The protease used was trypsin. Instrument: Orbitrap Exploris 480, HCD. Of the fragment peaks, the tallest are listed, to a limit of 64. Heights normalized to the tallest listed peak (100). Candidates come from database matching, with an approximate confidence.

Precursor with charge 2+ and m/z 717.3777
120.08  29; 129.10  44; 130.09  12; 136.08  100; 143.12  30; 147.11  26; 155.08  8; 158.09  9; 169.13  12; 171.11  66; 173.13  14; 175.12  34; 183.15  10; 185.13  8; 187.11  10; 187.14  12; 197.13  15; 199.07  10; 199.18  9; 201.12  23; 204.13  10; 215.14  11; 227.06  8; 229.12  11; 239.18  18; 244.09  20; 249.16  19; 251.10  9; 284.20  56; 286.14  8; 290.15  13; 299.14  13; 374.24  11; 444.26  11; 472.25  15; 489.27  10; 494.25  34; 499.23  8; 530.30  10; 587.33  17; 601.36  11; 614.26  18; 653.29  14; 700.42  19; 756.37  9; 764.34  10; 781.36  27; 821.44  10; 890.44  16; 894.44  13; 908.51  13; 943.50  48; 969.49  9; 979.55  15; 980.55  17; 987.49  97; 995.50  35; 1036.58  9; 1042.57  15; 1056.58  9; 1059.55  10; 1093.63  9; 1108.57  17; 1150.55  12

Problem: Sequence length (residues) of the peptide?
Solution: 14 amino acid residues.

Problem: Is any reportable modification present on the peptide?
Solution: Yes. Present: carbamidomethylation on C7.

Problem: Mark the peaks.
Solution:
| m/z | ion |
|---|---|
| 147.11 | y1 |
| 204.13 | y2 |
| 374.24 | y4 |
| 489.27 | y5 |
| 890.44 | y9 |
| 987.49 | y10 |
| 494.25 | y10^2 |
| 1150.55 | y11 |
| 171.11 | b2 |
| 284.20 | b3 |
| 129.10 | y1-H2O |
| 130.09 | y1-NH3 |
| 187.11 | y2-NH3 |
| 969.49 | y10-H2O |
| 143.12 | a2 |
| 286.14 | int. LDG |
| 499.23 | int. PGC(cam)AL |
| 614.26 | int. PGC(cam)ALD |
| 136.08 | Y immonium |

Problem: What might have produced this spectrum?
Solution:
- VALYPGC(cam)ALDGLGK | 99%

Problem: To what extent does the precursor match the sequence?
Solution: The mass error is +1.7 ppm, as the calculated m/z is 717.3765.

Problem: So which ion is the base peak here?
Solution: At m/z 136.08: Y immonium, corresponding to the immonium ion of tyrosine.

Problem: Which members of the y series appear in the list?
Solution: y1, y2, y4, y5, y9, y10 and y11.